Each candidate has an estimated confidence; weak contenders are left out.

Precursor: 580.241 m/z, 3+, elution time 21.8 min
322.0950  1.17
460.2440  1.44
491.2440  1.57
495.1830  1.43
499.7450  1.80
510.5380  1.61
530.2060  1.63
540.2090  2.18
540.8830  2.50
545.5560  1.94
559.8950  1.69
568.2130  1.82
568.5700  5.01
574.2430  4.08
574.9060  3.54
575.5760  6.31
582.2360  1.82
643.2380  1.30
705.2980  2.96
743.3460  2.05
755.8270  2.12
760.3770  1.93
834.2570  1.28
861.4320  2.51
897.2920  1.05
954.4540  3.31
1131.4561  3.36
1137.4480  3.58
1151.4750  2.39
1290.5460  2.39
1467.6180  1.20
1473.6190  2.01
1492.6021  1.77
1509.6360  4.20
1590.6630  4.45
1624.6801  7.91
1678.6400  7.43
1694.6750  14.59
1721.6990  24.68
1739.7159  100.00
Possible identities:
1) DNTTGVDHTWNGVER plus a calcium ion in place of two protons (+37.947 Da), site not determined (0.40)
Neutral mass: 1737.701 Da
Annotation:
| m/z | ion |
|---|---|
| 460.2440 | y4 |
| 499.7450 | y8++ |
| 574.2430 | parent-H2O+++ |
| 743.3460 | y6-NH3 |
| 760.3770 | y6 |
| 861.4320 | y7 |
| 1151.4750 | y9 |
| 1492.6021 | y13-NH3 |
| 1509.6360 | y13 |

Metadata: The analysed material came from Flavobacterium johnsoniae. Protease used: trypsin. The measurements were made on timsTOF Pro.